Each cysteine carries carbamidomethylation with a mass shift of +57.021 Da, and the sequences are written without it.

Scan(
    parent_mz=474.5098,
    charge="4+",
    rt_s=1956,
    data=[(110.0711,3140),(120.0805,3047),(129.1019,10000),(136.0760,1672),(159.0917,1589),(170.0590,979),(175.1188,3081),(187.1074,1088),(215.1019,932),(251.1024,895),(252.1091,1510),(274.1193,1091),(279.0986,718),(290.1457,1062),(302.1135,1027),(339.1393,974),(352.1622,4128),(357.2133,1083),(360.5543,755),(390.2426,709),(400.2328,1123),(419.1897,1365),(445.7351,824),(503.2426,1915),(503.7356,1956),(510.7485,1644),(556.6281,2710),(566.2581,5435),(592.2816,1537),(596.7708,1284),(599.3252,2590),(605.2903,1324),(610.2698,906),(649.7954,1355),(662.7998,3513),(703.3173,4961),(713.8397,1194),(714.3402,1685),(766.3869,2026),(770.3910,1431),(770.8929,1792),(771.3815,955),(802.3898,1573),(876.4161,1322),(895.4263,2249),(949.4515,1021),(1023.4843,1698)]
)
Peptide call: VKKLKDYAFVHFEDR
Estimated probability: 99%
Chemical formula: C89H135N23O23
Matched intensity: 54%
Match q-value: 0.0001
Species: Homo sapiens
Neutral mass: 1894.010 Da
Assigned peaks: 175.1188: y1 +R | 290.1457: y2 +D | 419.1897: y3 +E | 566.2581: y4 +F | 703.3173: y5 +H | 352.1622: y5++ | 802.3898: y6 +V | 949.4515: y7 +F | 510.7485: y8++ +A | 592.2816: y9++ +Y | 649.7954: y10++ +D | 713.8397: y11++ +K | 770.3910: y12++ +L | 556.6281: y13+++ +K | 599.3252: y14+++ +K | 251.1024: int DY-CO | 279.0986: int DY | 357.2133: int LKD | 110.0711: immonium H | 120.0805: immonium F | 136.0760: immonium Y | 714.3402: y11++ 13C | 770.8929: y12++ 13C

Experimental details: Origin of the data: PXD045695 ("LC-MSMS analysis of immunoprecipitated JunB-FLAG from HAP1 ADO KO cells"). Sample: Homo sapiens. The study asks whether N-terminal cysteine proteins are acetylated by NatA or oxidised by the oxygen-sensing enzyme ADO. Here, FLAG-tagged JunB was immunoprecipitated from ADO knockout HAP1 cells treated with control siRNA or siRNA against NAA10 or NAA20, with two biological replicates each. The JunB N-terminal acetylation status was then determined by LC-MS/MS. Flag-Trap immunoprecipitation of JUNB-FLAG, on-bead reduction (DTT), alkylation (chloroacetamide), overnight Arg-C digestion, C18 desalting; nanoLC (Ultimate 3000, EASY-spray) coupled to Orbitrap Eclipse, label-free DDA. Conditions of this sample: strain: HAP1; material: cells; genotype: ADO knockout, transfected with JUNB-FLAG plasmid; health: chronic myelogenous leukemia derived cell line; treatment: non-targeting control siRNA; dose: 25 nM siRNA; medium: IMDM; extract: JUNB-FLAG immunoprecipitation (Flag-Trap), Arg-C digest. Fragmentation: HCD; instrument: Orbitrap Eclipse.